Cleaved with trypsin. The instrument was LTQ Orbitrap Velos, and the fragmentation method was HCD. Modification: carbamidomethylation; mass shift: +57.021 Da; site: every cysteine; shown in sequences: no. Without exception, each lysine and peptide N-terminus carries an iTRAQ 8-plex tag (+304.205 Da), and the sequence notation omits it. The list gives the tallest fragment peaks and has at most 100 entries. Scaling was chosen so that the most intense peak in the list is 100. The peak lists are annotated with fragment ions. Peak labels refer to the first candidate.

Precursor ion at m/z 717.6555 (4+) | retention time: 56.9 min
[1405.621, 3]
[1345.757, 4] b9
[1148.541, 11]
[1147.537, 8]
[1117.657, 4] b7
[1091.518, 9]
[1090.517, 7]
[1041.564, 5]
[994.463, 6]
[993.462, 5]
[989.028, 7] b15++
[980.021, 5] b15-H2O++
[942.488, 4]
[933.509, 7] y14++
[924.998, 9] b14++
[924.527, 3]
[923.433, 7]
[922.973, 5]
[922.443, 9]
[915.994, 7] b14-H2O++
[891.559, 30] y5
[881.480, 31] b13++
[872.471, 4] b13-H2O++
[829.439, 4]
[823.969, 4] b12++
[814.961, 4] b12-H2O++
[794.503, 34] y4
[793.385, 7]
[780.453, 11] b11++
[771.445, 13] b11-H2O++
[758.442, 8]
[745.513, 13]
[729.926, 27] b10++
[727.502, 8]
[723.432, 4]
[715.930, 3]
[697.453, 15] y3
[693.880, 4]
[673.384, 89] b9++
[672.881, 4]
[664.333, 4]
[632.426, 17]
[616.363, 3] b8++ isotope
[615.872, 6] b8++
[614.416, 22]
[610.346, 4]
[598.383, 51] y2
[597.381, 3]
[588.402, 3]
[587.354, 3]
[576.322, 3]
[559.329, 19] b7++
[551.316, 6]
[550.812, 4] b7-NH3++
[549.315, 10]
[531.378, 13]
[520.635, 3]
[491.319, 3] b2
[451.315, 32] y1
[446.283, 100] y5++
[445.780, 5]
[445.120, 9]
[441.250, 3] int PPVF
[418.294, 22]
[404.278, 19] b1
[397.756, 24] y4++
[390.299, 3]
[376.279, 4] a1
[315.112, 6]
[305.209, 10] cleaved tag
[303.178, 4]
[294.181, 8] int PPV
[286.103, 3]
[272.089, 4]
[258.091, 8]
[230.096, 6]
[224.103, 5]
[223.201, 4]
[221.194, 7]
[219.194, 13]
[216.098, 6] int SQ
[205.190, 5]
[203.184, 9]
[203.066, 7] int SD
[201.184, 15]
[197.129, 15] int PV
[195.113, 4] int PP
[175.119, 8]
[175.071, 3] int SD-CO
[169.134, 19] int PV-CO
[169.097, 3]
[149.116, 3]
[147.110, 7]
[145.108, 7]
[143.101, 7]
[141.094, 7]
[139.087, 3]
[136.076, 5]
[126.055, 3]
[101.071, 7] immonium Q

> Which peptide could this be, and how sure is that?
#1 VSLERLDLDLTSDSQPPVFK (99%)
Likely also present: LLTLPCGPAEEDFVQR, charge 3, m/z 717.05; its peaks: 175.119 [y1]; 303.178 [y2]; 531.378 [b2]; 549.315 [y4]; 632.426 [b3]; 664.333 [y5]; 745.513 [b4]; 793.385 [y6]; 993.462 [y8]; 1090.517 [y9]; 1147.537 [y10]